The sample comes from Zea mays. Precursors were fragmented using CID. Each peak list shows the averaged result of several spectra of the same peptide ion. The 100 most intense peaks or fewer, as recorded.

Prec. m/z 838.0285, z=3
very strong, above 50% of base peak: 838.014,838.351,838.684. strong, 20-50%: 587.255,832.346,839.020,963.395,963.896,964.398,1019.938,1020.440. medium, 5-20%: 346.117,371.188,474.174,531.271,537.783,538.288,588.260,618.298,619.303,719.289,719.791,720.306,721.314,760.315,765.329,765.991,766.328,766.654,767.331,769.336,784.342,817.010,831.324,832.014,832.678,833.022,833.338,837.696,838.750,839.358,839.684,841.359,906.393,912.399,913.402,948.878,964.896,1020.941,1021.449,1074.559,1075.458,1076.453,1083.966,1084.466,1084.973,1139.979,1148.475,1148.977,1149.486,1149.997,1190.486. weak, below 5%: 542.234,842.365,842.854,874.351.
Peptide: SEEQIDEDTKFDYFM[Oxidation]SPSEAK
Conf.: 99%
PTMs: oxidation on M15 | Theoretical neutral mass: 2511.0635 Da | Matched intensity: 84% | Backbone bonds with an ion: 11 of 20
Assignments: b3 346.117; EQI internal 371.188; b4 474.174; y5 531.271; b5 587.255; b5 13C 588.260; y6 618.298; y6 13C 619.303; b12^2 719.289; b12^2 13C 719.791; y7 765.329; y19^3 765.991; y19^3 13C 766.328; y19^3 13C2 766.654; b7 831.324; precursor-H2O^3 832.014; precursor-NH3^3 832.346; precursor-NH3^3 13C 832.678; precursor-NH3^3 13C2 833.022; precursor^3 838.014; precursor^3 13C 838.351; precursor^3 13C2 838.684; precursor^3 13C3 839.020; y14^2 841.359; b14^2 874.351; y8 912.399; y8 13C 913.402; y16^2 963.395; y16^2 13C 963.896; y16^2 13C2 964.398; y16^2 13C3 964.896; y17^2 1019.938; y17^2 13C 1020.440; y17^2 13C2 1020.941; y17^2 13C3 1021.449; y9 1075.458; y9 13C 1076.453; y18^2 1083.966; y18^2 13C 1084.466; y18^2 13C2 1084.973; y19-NH3^2 1139.979; y19^2 1148.475; y19^2 13C 1148.977; y19^2 13C2 1149.486; y19^2 13C3 1149.997; y10 1190.486